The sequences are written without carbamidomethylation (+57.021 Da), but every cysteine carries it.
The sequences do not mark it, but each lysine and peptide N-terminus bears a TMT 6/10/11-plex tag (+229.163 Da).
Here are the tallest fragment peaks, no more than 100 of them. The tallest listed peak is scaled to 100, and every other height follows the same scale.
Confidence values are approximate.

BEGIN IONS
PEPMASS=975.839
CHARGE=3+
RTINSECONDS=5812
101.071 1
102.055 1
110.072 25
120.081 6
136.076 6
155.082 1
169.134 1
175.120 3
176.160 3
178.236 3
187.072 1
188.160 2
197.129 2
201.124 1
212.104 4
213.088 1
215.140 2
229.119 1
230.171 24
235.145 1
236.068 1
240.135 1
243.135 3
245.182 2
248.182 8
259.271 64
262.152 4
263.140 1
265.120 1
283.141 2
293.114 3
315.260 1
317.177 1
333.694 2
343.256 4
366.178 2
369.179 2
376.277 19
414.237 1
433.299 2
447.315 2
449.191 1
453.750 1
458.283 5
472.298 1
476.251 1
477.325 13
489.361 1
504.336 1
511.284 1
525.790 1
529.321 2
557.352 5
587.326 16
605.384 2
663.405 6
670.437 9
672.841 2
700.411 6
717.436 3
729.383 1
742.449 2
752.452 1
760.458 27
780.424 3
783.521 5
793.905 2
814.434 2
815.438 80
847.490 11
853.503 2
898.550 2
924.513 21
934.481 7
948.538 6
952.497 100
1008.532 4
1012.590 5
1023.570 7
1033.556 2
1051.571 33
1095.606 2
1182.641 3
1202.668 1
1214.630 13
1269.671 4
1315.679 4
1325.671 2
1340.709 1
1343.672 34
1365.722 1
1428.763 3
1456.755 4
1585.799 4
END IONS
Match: LEDIDHVYEIEASSFTSPWTK (prob. 50%); IEDIDHVYEIEASSFTSPWTK (prob. 50%)
The I/L forms fit the peaks equally well.
Precursor neutral mass: 2924.495 Da
Peak labels for the first candidate: {"102.055": "imm. E", "110.072": "imm. H", "120.081": "imm. F", "136.076": "imm. Y", "201.124": "internal DI-CO", "215.140": "internal EI-CO", "229.119": "internal DI", "230.171": "cleaved tag", "235.145": "internal VY-CO", "243.135": "internal EI", "263.140": "internal VY", "265.120": "internal YE-CO", "293.114": "internal YE", "315.260": "a1", "343.256": "b1", "366.178": "internal IDH", "376.277": "y1", "472.298": "b2", "477.325": "y2", "587.326": "b3", "663.405": "y3", "700.411": "b4", "742.449": "y4-H2O", "760.458": "y4", "815.438": "b5", "847.490": "y5", "934.481": "b6-H2O", "948.538": "y6", "952.497": "b6", "1023.570": "a7", "1033.556": "b7-H2O", "1051.571": "b7", "1095.606": "y7", "1182.641": "y8", "1214.630": "b8", "1269.671": "y9", "1315.679": "a9", "1325.671": "b9-H2O", "1340.709": "y10", "1343.672": "b9", "1428.763": "a10", "1456.755": "b10", "1585.799": "b11"}

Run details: The biological source of the sample is Bacillus subtilis PY79. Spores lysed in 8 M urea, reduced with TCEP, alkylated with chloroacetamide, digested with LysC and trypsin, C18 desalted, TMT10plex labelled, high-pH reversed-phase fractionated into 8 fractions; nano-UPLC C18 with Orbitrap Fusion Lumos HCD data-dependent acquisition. The sample: strain: PY79; material: mature spores; extract: high pH reversed-phase peptide fraction; fraction: 4. Proteolysis was carried out with trypsin.